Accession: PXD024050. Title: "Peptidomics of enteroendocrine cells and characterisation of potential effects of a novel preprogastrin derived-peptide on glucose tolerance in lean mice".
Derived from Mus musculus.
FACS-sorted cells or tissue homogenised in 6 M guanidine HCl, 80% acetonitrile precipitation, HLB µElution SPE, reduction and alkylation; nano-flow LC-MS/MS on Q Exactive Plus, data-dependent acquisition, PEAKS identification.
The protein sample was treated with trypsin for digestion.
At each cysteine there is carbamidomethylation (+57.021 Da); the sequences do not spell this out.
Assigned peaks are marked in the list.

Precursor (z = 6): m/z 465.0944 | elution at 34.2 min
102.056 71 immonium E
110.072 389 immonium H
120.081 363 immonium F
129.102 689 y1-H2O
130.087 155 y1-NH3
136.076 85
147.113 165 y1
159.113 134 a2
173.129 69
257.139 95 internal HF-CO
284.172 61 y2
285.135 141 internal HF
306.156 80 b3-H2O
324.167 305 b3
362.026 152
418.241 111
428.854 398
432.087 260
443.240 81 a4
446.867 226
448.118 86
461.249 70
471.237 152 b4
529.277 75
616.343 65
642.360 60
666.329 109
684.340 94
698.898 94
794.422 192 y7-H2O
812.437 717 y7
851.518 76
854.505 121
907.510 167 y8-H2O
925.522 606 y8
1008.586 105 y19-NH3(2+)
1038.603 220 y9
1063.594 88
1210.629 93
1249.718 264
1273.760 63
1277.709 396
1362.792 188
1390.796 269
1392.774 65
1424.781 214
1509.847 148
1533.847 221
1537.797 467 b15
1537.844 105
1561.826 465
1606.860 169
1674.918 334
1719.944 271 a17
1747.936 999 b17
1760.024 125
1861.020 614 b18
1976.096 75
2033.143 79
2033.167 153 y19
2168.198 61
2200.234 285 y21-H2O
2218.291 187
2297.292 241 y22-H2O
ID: SVHFPGQAVGTRRGSPLLIGVRSEHK
Certainty: 90%
Modified residues: none; Chemical formula: C122H201N41O34; Error: -1.2 ppm; Share of listed intensity explained: 58%; Bonds covered: 9 of 25; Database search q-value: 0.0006; Species: Mus musculus; Precursor neutral mass: 2784.523 Da; Order taken from the database: S1-H3, P5-Q7, A8-S15, P16-L17, G20-E24